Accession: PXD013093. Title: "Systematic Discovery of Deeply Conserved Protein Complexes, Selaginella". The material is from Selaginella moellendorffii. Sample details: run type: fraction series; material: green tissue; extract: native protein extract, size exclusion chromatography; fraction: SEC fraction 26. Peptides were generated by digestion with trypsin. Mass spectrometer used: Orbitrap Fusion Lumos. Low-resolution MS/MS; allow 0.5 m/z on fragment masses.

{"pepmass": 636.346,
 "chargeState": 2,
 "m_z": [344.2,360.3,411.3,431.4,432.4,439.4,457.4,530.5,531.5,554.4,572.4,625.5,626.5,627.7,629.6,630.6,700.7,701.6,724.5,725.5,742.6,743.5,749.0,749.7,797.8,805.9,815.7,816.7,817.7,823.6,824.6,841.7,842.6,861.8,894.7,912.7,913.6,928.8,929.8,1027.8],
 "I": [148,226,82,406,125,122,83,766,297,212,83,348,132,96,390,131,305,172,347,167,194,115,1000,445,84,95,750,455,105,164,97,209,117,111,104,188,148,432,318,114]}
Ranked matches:
- EDVIDAVVANVK, near certain, 99%
Cleavages seen: 8 of 11; Neutral mass: 1270.677 Da
Peaks accounted for: 530.5: y5 | 815.7: y8 | 816.7: y8 M+1 | 928.8: y9 | 431.4: y4 | 629.6: y6 | 625.5: b6-H2O | 724.5: b7-H2O | 929.8: y9 M+1 | 700.7: y7 | 531.5: y5 M+1 | 360.3: y3 | 554.4: b5-H2O | 841.7: b8 | 742.6: b7 | 912.7: b9 | 701.6: y7 M+1 | 725.5: b7-H2O M+1 | 823.6: b8-H2O | 344.2: b3 | 626.5: b6-H2O M+1 | 630.6: y6 M+1 | 432.4: y4 M+1 | 439.4: b4-H2O | 842.6: b8 M+1 | 743.5: b7 M+1 | 1027.8: y10 | 894.7: b9-H2O | 824.6: b8-H2O M+1 | 457.4: b4 | 572.4: b5